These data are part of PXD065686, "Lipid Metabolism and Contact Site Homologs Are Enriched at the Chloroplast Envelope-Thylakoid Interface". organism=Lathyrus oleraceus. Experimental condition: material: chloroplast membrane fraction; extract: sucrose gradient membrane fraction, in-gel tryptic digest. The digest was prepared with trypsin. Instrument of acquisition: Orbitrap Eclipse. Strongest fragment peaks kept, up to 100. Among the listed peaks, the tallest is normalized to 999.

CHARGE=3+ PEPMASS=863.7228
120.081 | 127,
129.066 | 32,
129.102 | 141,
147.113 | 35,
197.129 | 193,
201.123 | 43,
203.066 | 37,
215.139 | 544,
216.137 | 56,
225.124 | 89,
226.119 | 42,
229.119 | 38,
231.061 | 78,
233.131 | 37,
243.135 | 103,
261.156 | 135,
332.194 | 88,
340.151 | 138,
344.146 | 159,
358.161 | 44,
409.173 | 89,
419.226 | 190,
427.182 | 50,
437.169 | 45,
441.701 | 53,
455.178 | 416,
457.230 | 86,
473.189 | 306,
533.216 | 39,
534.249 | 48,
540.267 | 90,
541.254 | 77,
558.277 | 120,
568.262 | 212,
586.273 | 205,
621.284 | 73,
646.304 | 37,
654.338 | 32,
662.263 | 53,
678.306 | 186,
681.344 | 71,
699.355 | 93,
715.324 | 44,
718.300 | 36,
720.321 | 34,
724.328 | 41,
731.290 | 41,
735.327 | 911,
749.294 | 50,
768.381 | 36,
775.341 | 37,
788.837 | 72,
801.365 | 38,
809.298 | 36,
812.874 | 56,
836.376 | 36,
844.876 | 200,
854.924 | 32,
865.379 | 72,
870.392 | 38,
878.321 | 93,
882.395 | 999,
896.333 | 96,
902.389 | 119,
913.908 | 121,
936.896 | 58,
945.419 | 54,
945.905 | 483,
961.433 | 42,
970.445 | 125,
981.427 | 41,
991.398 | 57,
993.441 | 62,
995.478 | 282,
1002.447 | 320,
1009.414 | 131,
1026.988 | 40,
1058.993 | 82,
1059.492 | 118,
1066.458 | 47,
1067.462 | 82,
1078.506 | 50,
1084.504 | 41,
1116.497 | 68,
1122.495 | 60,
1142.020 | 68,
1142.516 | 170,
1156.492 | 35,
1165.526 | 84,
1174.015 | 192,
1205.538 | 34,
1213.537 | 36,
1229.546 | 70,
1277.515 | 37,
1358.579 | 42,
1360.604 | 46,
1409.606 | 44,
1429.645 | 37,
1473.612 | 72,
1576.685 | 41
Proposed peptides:
1. EIDDLLSDSKDESM[Oxidation]IFGGSDSANK: firm
Formula: C106H169N27O46S | Calculated mass: 2588.1436 Da | Share of listed intensity explained: 81% | Backbone bonds with an ion: 22 of 23 | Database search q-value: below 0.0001 | Order not fixed by the main ion series: E1-I2
What each peak is: [(120.081, "imm F"), (129.102, "y1-H2O+"), (147.113, "y1+"), (201.123, "internal LS"), (203.066, "internal SD"), (215.139, "a2+"), (216.137, "internal SK"), (225.124, "b2-H2O+"), (229.119, "internal ID"), (231.061, "internal DD"), (243.135, "b2+"), (261.156, "y2+"), (332.194, "y3+"), (340.151, "b3-H2O+"), (344.146, "internal IDD"), (358.161, "b3+"), (419.226, "y4+"), (441.701, "y9++"), (455.178, "b4-H2O+"), (457.230, "internal IDDL"), (473.189, "b4+"), (534.249, "y5+"), (558.277, "a5+"), (568.262, "b5-H2O+"), (586.273, "b5+"), (621.284, "y6+"), (678.306, "y7+"), (681.344, "b6-H2O+"), (699.355, "b6+"), (715.324, "b13-H2O++"), (718.300, "y8-NH3+"), (724.328, "b13++"), (735.327, "y8+"), (768.381, "b7-H2O+"), (788.837, "b14-H2O++"), (801.365, "y15++"), (812.874, "y16-CH4SO++"), (844.876, "y16++"), (870.392, "y17-CH4SO++"), (882.395, "y9+"), (902.389, "y17++"), (913.908, "y18-CH4SO++"), (936.896, "y18-H2O++"), (945.905, "y18++"), (970.445, "b9-H2O+"), (993.441, "y19-H2O++"), (995.478, "y10+"), (1002.447, "y19++"), (1026.988, "y20-CH4SO++"), (1058.993, "y20++"), (1059.492, "y20++ isotope"), (1084.504, "y21-CH4SO++"), (1116.497, "y21++"), (1142.020, "y22-CH4SO++"), (1142.516, "y11+"), (1156.492, "b22-NH3++"), (1174.015, "y22++"), (1229.546, "y12+"), (1358.579, "y13+"), (1360.604, "b12+"), (1429.645, "b13-H2O+"), (1473.612, "y14+")]